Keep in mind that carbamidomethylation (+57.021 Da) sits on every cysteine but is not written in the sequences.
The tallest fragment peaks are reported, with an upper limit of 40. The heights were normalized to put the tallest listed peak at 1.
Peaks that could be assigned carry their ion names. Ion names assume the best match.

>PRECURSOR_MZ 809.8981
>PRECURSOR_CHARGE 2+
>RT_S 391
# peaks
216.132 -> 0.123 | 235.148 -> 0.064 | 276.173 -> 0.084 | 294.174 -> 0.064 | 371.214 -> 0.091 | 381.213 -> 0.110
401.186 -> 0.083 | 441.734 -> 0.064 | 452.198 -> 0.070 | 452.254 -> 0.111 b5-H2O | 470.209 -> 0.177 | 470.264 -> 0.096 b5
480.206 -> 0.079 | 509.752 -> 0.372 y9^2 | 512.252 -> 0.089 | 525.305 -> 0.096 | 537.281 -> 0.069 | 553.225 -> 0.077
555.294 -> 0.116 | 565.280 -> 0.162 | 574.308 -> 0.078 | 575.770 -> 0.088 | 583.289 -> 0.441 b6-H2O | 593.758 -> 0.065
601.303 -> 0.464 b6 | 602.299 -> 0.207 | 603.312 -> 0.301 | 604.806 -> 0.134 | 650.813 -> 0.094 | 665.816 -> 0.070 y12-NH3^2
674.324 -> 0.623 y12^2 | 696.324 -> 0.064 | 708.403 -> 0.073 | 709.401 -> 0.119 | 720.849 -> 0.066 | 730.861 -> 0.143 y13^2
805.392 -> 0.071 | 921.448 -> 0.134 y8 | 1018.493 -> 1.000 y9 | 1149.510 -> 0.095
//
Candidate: ASLPTMPPSGYDQVR (0.85)
Chemical formula: C70H111N19O23S
Calculated monoisotopic mass: 1617.7821 Da
Mass error: -0.3 ppm
Bonds covered: 5 of 14
Order not shown by the fragments: A1-S2, P4-T5, P8-R15

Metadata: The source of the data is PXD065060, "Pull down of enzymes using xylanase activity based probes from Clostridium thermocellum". Taxon: Acetivibrio thermocellus DSM 2360. Sample conditions: strain: DSM 2360; material: secretome; medium: MTC medium with cellobiose. Peptides were produced with trypsin as the protease. The data come from timsTOF HT.